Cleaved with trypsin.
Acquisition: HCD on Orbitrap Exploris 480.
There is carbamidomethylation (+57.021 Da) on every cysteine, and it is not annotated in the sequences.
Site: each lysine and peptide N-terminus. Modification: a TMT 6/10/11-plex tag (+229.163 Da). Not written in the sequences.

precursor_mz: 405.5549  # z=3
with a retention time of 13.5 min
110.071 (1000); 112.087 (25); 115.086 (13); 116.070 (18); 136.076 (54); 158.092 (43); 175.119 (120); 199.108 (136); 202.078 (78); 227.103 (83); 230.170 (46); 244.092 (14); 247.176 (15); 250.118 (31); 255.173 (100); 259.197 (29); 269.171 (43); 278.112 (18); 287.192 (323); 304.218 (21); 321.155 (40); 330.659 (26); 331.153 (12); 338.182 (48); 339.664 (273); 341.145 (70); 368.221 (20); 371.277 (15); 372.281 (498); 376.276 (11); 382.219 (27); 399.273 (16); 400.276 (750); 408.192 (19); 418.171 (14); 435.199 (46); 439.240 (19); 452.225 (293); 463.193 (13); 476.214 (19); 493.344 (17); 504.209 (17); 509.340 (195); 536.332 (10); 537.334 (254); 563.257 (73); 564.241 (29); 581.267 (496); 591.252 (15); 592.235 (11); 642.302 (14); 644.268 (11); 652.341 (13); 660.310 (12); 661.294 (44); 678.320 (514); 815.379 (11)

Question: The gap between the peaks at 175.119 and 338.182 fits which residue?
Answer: Gap of 163.063 observed, consistent with residue mass 163.063 for tyrosine (Y).

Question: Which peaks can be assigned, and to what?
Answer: 175.119 = y1 | 338.182 = y2 | 452.225 = y3 | 581.267 = y4 | 678.320 = y5 | 339.664 = y5^2 | 815.379 = y6 | 408.192 = y6^2 | 287.192 = b1 | 400.276 = b2 | 537.334 = b3 | 269.171 = b3^2 | 382.219 = b5^2 | 439.240 = b6^2 | 158.092 = y1-17 | 321.155 = y2-17 | 435.199 = y3-17 | 563.257 = y4-18 | 564.241 = y4-17 | 660.310 = y5-18 | 661.294 = y5-17 | 330.659 = y5-18^2 | 331.153 = y5-17^2 | 259.197 = a1 | 372.281 = a2 | 509.340 = a3 | 199.108 = internal-PE-28 | 227.103 = internal-PE | 244.092 = internal-EN | 250.118 = internal-NY-28 | 278.112 = internal-NY | 341.145 = internal-PEN | 504.209 = internal-PENY | 110.071 = imm(H) | 112.087 = imm(R-17) | 136.076 = imm(Y) | 230.170 = whole tag

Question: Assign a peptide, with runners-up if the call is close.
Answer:
- GIHPENYR (prob. 0.99)

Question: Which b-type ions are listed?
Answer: b1, b2, b3, b5 and b6.

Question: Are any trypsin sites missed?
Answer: No.